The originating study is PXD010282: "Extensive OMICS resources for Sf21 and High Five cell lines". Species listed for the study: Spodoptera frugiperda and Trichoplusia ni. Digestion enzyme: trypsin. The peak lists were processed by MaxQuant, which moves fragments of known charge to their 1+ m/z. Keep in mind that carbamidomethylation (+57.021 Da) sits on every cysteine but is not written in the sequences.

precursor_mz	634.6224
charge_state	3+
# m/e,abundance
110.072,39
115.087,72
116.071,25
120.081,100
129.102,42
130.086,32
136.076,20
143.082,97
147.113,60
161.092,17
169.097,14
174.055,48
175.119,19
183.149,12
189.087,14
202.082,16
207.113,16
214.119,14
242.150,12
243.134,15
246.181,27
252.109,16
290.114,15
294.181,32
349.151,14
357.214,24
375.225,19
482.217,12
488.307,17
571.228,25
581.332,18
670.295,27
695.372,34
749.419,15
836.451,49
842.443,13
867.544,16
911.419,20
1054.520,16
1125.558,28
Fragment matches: 147.113 (y1 +K), 294.181 (y2 +F), 581.332 (y5 +SSL), 695.372 (y6 +N), 842.443 (y7 +F), 189.087 (b2 +ST), 571.228 (b6), 670.295 (b7 +V), 129.102 (y1-H2O), 130.086 (y1-NH3), 161.092 (a2), 252.109 (int GGH), 349.151 (int SFN), 110.072 (immonium H), 120.081 (immonium F)
Potential peptides:
1. STGGHMVMGDSFNSSLFK	90%
Modified residues: none; Formula: C81H124N22O27S2; Error: +0.3 ppm; Bonds covered: 8 of 17; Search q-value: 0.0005; Peptide ends: one end was not made by the enzyme; Order taken from the database: S1-T2, G3-M6, M8-S11, S14-L16